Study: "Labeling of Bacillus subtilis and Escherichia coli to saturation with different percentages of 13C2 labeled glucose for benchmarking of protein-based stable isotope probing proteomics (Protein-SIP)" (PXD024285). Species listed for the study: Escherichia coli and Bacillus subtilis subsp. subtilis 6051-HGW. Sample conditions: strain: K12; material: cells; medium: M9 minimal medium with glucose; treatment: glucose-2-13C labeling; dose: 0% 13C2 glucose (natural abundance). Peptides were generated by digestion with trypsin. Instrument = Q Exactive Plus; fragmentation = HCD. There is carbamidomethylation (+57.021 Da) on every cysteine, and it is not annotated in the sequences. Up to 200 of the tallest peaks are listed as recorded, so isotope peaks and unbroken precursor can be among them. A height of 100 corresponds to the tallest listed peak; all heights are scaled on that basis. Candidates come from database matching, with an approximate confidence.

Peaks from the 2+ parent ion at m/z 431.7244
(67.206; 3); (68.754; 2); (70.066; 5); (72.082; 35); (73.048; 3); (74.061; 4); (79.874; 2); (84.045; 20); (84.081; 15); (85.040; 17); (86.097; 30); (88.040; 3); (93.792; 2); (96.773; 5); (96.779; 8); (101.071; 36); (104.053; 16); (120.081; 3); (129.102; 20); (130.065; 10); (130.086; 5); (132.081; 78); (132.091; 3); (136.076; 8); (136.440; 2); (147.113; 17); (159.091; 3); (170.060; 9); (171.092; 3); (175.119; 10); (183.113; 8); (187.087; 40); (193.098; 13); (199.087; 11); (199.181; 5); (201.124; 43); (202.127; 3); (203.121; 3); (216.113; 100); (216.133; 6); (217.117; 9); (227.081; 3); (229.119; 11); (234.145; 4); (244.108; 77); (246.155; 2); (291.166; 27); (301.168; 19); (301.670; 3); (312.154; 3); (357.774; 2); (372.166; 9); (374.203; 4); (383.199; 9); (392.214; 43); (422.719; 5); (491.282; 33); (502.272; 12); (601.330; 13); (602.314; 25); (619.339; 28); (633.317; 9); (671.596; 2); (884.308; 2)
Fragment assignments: y(1) = 147.113 | y(2) = 234.145 | y(3) = 291.166 | y(4) = 392.214 | y(5) = 491.282 | y(6) = 619.339 | b(2) = 244.108 | b(3) = 372.166 | y(1)-18 = 129.102 | y(1)-17 = 130.086 | y(2)-18 = 216.133 | y(4)-18 = 374.203 | y(6)-18 = 601.330 | y(6)-17 = 602.314 | y(6)-18(2+) = 301.168 | a(2) = 216.113 | precursor-18(2+) = 422.719 | internal VT-18 = 183.113 | internal VT = 201.124 | imm(V) = 72.082 | imm(T) = 74.061 | imm(Q-17) = 84.045 | imm(K-17) = 84.081 | imm(Q) = 101.071 | imm(W) = 159.091 | internal VT isotope = 202.127 | a(2) isotope = 217.117 | y(6)-18(2+) isotope = 301.670
Interpretation: GWQVTGSK - 0.99
PTMs: none; Monoisotopic mass: 861.4345 Da; Intensity explained: 64%; Cleavages seen: 6 of 7; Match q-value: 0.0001; Source protein: Protein YeeZ (yeeZ, P0AD13); Position in protein: 24-31; Organism: Escherichia coli; Stretches of unproven order: G1-W2